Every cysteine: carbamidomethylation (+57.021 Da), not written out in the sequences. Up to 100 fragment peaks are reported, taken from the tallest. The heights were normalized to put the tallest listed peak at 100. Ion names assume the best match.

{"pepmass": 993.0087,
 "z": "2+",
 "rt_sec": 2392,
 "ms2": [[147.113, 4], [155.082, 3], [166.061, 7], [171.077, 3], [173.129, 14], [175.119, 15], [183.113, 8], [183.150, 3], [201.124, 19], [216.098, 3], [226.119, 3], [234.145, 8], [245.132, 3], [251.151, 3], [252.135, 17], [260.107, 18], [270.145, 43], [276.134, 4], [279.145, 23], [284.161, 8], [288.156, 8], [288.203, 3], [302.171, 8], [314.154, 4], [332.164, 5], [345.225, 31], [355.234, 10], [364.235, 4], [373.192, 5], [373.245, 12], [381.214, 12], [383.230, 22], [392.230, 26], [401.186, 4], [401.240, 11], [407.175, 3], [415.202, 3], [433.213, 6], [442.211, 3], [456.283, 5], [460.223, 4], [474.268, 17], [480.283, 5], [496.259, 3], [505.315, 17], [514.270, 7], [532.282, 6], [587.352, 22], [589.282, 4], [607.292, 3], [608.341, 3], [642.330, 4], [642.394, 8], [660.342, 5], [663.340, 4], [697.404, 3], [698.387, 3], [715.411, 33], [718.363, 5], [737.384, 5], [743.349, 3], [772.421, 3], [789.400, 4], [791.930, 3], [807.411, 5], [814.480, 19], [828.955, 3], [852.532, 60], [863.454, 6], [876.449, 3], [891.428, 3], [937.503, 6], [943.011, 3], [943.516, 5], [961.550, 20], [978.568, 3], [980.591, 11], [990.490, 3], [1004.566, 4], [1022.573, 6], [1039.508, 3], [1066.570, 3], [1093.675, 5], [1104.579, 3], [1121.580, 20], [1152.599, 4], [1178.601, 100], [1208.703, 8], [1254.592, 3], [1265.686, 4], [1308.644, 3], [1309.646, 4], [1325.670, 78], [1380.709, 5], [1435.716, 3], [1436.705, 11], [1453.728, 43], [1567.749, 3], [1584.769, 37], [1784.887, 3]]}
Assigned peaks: a2 (173.129), y1 (175.119), b2-H2O (183.113), b2 (201.124), internal IM (245.132), internal MQ (260.107), b3-H2O (270.145), internal QF (276.134), internal TSI-H2O (284.161), b3 (288.156), y2 (288.203), internal TSI (302.171), internal SIM-H2O (314.154), internal SIM (332.164), y3 (345.225), internal IMQ (373.192), a4 (373.245), b4-H2O (383.230), b4 (401.240), internal MQF (407.175), internal TSIM (433.213), internal SIMQ (460.223), y4 (474.268), b5-H2O (514.270), b5 (532.282), y5 (587.352), b6-H2O (642.330), b6 (660.342), y11^2 (663.340), y6-H2O (697.404), y6-NH3 (698.387), y6 (715.411), y12-H2O^2 (718.363), b7-H2O (789.400), b7 (807.411), y7 (814.480), y8 (961.550), y9 (1121.580), y10 (1178.601), y11-NH3 (1308.644), y11-NH3 isotope (1309.646), y11 (1325.670), y12-H2O (1435.716), y12-NH3 (1436.705), y12 (1453.728), y13-NH3 (1567.749), y13 (1584.769), y15 (1784.887)
Likeliest peptide: VTSIMQFGCFVQLEGLR - 99%
Error: +5.9 ppm
Explained intensity: 67%
Protein: ATP-dependent RNA helicase DHX8 (DHX8, Q14562)
Protein positions: 272-288
Species: Homo sapiens
Stretches of unproven order: V1-T2

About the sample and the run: The sample is from Homo sapiens. Conditions of this sample: strain: HEK293T; material: cells; treatment: MAGED2 R446C bait; genotype: MAGED2 R446C. The proteins had been digested by trypsin. The peptide ions were fragmented by HCD.